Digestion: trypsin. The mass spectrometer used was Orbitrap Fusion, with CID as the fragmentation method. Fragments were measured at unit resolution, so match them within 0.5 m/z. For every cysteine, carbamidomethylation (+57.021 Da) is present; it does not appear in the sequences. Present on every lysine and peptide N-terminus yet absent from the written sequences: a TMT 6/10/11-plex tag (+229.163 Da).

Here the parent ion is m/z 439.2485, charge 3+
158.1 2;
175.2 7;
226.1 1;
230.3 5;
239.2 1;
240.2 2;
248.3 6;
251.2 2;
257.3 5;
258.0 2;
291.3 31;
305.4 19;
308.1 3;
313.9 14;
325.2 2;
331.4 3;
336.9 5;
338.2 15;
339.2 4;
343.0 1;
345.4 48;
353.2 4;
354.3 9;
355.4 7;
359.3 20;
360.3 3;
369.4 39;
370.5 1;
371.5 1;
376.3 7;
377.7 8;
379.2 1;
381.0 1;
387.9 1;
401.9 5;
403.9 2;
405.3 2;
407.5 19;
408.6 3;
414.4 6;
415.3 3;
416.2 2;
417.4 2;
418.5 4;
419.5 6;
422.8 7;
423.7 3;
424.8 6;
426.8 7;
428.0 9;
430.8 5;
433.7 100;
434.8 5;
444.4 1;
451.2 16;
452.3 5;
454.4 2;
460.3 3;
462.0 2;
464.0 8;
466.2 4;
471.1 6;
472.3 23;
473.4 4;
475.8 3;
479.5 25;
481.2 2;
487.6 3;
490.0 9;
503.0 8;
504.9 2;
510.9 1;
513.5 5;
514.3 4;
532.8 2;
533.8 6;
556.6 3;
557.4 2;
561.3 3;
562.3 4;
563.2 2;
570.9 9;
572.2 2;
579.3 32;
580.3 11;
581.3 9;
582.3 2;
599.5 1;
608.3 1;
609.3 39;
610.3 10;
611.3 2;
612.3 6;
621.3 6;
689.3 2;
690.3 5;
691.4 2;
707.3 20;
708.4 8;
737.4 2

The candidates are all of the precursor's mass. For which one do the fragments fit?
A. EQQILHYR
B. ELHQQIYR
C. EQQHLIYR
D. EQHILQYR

(B)
Matching the b and y ions to the spectrum gives 8 for A, 18 for B, 12 for C and 12 for D.

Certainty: secure, 99%
Labelled peaks:
609.3: b_3
369.4: b_4 2+
579.3: y_4
479.5: y_7 2+
472.3: b_2
359.3: b_1
707.3: y_5
305.4: b_3 2+
451.2: y_3
338.2: y_2
580.3: y_4 iso1
610.3: b_3 iso1
490.0: b_6 2+
354.3: y_5 2+
708.4: y_5 iso1
175.2: y_1
452.3: y_3 iso1
473.4: b_2 iso1
360.3: b_1 iso1